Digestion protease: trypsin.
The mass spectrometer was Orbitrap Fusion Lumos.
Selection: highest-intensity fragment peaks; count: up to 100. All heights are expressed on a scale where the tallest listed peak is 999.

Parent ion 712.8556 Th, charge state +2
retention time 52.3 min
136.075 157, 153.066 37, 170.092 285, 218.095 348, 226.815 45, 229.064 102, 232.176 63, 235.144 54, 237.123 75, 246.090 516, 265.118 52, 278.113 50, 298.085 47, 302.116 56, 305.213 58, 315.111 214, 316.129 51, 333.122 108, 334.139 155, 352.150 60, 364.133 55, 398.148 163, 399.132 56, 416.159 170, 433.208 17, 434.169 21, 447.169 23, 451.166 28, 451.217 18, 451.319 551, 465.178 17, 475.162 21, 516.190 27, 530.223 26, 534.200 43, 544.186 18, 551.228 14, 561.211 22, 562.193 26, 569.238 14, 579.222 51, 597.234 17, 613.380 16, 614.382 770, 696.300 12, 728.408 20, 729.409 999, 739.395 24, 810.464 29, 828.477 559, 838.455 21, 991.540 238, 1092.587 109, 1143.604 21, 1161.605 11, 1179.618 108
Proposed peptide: NMSTYVDYK[TMTpro]
ID confidence: very high, 99%
Modified residues: a TMTpro tag on K9; Formula: C57[13C]7H98N12[15N]2O20S; Monoisotopic mass: 1423.6978 Da; Error: -0.8 ppm; Intensity explained: 80%; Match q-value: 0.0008; Neutral mass: 1423.697 Da
Peak annotations: 136.08 is immonium Y, 218.10 is a2+, 229.06 is b2-NH3+, 237.12 is TY-CO internal, 246.09 is b2+, 265.12 is TY internal, 305.21 is intact tag, 315.11 is b3-H2O+, 333.12 is b3+, 334.14 is STY-H2O internal, 352.15 is STY internal, 416.16 is b4-H2O+, 434.17 is b4+, 451.22 is STYV internal, 451.32 is y1+, 569.24 is a5+, 579.22 is b5-H2O+, 597.23 is b5+, 614.38 is y2+, 696.30 is b6+, 729.41 is y3+, 810.46 is y4-H2O+, 828.48 is y4+, 991.54 is y5+, 1092.59 is y6+, 1161.61 is y7-H2O+, 1179.62 is y7+